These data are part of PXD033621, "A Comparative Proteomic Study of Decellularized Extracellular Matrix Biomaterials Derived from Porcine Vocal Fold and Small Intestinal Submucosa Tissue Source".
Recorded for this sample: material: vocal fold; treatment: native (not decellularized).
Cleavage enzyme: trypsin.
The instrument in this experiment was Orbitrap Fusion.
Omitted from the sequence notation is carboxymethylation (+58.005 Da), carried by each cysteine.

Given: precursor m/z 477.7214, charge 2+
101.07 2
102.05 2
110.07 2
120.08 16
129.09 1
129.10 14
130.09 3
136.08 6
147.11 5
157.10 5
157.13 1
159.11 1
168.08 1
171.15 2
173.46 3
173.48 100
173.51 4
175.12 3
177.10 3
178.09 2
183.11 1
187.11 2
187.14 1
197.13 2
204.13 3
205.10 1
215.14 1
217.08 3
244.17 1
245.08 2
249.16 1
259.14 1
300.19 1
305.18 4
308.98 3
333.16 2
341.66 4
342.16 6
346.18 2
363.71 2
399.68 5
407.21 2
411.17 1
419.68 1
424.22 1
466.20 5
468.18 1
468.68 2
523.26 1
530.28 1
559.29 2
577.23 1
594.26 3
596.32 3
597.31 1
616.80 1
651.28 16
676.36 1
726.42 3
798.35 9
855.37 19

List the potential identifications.
VGFGQCTGK
Confidence in the match: confident, 99%
Runners-up: none

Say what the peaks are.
{"imm. Q": 101.07, "imm. F": 120.08, "a2": 129.10, "y1-NH3": 130.09, "y1": 147.11, "b2": 157.10, "y2-NH3": 187.11, "y2": 204.13, "y3": 305.18, "FGQ internal": 333.16, "y7²⁺": 399.68, "y4": 466.20, "y5-NH3": 577.23, "y5": 594.26, "y6": 651.28, "y7": 798.35, "y8": 855.37}

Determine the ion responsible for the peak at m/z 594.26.
The signal at m/z 594.26 is annotated y5: the last 5 residues (QCTGK), charge 1+.